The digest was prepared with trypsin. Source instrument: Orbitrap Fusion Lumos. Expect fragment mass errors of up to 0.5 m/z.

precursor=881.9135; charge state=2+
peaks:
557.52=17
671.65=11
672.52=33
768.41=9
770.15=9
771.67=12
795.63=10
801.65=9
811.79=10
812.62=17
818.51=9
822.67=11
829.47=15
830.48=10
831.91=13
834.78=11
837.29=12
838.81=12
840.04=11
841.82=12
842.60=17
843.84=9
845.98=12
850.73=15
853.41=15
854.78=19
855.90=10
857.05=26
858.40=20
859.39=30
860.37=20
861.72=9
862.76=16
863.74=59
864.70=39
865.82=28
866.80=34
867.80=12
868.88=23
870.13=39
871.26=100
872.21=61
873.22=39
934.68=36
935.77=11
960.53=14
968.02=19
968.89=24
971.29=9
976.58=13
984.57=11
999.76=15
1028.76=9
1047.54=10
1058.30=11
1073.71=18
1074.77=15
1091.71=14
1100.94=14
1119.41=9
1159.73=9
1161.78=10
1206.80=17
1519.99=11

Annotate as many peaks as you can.
934.68 is y8; 672.52 is y6; 1073.71 is b10-H2O; 1206.80 is b11; 557.52 is y5; 812.62 is b8-NH3; 1074.77 is b10-H2O iso1; 829.47 is b8; 1091.71 is b10; 771.67 is y7; 1519.99 is b14; 935.77 is y8 iso1; 1047.54 is y9; 1161.78 is y10; 830.48 is b8 iso1

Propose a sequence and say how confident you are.
NLGDDSNIYVDPTDPK
Probability correct: 0.99

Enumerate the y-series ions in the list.
y5, y6, y7, y8, y9 and y10.